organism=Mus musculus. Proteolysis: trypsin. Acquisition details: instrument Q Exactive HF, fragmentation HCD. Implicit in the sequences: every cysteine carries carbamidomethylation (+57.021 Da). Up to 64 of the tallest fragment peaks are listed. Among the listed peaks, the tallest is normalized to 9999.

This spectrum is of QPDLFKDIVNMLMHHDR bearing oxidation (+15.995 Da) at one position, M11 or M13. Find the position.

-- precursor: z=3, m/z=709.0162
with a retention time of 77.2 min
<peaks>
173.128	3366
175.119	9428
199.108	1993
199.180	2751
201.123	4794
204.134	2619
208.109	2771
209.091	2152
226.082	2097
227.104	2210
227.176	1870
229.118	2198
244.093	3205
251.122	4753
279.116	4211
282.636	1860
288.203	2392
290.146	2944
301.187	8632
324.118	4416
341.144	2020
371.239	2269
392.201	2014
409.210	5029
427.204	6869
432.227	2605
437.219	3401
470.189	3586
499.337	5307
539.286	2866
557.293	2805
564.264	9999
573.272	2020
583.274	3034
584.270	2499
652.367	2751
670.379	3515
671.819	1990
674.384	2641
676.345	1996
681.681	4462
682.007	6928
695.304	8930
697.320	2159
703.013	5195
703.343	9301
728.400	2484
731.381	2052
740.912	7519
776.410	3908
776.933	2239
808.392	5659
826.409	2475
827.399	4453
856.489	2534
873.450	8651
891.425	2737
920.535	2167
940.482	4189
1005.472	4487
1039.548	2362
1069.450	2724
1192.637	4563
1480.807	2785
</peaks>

The answer is M11, corresponding to QPDLFKDIVNM[+15.9949]LMHHDR. With the modification on M11 there is a fit to y5 at 695.304 and y6 at 808.392; with it on M13 there is not.

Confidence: 0.99
Fragment annotation: 175.119 -> y1, 208.109 -> b2-18, 209.091 -> b2-17, 282.636 -> y4^2+, 290.146 -> y2, 324.118 -> b3-17, 341.144 -> b3, 427.204 -> y3, 564.264 -> y4, 584.270 -> b5-17, 695.304 -> y5, 703.013 -> parent-18^3+, 703.343 -> parent-17^3+, 808.392 -> y6, 826.409 -> b7-18, 827.399 -> b7-17, 891.425 -> y7-64, 940.482 -> b8-17, 1005.472 -> y8-64, 1039.548 -> b9-17
Probably co-isolated: SGLGELILPENEPGSSIMPGK (3+), giving 204.134 -> y2, 301.187 -> y3, 432.227 -> y4, 557.293 -> b6, 670.379 -> b7, 873.450 -> y9